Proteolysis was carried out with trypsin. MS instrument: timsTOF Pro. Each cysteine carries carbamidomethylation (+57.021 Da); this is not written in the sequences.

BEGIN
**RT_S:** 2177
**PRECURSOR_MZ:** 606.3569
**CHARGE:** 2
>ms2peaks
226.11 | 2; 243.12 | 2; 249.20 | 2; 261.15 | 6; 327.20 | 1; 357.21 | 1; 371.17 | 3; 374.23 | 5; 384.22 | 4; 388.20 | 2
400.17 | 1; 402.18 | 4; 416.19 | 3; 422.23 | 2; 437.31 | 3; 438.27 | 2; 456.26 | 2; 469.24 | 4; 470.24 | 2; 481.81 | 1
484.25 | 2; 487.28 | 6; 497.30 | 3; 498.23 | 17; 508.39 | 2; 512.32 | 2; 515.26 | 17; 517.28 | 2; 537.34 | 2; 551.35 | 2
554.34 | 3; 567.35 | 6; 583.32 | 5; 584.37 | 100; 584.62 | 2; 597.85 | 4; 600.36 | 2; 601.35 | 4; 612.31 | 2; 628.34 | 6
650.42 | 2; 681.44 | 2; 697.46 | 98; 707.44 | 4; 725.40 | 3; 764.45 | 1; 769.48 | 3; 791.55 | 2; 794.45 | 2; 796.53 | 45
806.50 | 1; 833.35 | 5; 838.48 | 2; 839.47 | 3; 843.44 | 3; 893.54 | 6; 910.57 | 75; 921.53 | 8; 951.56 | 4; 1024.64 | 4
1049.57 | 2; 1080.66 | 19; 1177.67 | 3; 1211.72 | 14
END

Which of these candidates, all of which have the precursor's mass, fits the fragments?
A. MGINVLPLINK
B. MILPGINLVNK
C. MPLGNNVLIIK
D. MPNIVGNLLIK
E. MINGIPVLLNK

A, sequence MGINVLPLINK.

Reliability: 0.99
Fragment assignments: 261.15: y2, 327.20: internal INV, 357.21: y3-NH3, 374.23: y3, 384.22: internal GINV, 416.19: b4, 437.31: internal LPLI, 438.27: internal PLIN, 498.23: b5-NH3, 515.26: b5, 567.35: y5-NH3, 584.37: y5, 597.85: parent-NH3 2+, 628.34: b6, 697.46: y6, 725.40: b7, 796.53: y7, 838.48: b8, 893.54: y8-NH3, 910.57: y8, 951.56: b9, 1080.66: y10